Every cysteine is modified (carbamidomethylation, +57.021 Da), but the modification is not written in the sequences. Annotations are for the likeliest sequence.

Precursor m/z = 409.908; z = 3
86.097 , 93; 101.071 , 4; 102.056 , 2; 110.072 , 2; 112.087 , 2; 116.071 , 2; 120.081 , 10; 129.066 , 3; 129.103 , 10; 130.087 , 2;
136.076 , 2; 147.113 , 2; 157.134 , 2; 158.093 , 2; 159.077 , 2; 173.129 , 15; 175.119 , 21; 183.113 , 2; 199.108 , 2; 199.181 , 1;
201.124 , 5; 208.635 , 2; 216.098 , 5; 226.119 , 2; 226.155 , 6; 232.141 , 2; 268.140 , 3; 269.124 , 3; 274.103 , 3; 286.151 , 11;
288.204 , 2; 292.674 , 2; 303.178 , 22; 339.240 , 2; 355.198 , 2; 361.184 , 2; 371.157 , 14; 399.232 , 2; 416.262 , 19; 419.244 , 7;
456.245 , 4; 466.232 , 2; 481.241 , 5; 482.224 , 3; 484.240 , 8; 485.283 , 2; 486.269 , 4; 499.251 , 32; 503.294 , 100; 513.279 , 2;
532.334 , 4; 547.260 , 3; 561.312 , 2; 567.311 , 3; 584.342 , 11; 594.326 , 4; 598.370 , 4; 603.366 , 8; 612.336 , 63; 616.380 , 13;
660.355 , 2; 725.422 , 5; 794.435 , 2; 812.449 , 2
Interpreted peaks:
175.119  y1
303.178  y2
416.262  y3
208.635  y3^2+
503.294  y4
616.380  y5
226.155  b2
499.251  b5
612.336  b6
725.422  b7
812.449  b8
158.093  y1-17
286.151  y2-17
399.232  y3-17
485.283  y4-18
486.269  y4-17
598.370  y5-18
481.241  b5-18
482.224  b5-17
594.326  b6-18
794.435  b8-18
584.342  a6
159.077  internal TG
173.129  internal LS-28
183.113  internal LS-18
199.108  internal PT
201.124  internal LS
274.103  internal TGD
371.157  internal PTGD
484.240  internal PTGDI
86.097  immonium L/I
101.071  immonium Q
112.087  immonium R-17
Likeliest peptide: KPTGDILSIQR
How sure: 0.99
Also possible: none in contention
PTMs: none | Chemical formula: C53H94N16O17 | Monoisotopic mass: 1226.6983 Da | Intensity explained: 83% | Cleavages seen: 7 of 10 | Order not shown by the fragments: K1-P2, T3-D5

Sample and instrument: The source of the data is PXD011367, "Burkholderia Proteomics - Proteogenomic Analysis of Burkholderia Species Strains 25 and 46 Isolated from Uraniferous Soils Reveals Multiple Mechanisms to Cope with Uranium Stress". The sample was sourced from Burkholderia sp. H5.7(2011). Recorded for this sample: strain: SRS-46; genome: SAMN08567954; material: cells; treatment: untreated (no uranium); dose: 0 µM uranium; time: 1 day; medium: 4 M medium with 0.04% yeast extract. The proteins underwent trypsin digestion. Instrument of acquisition: Q Exactive.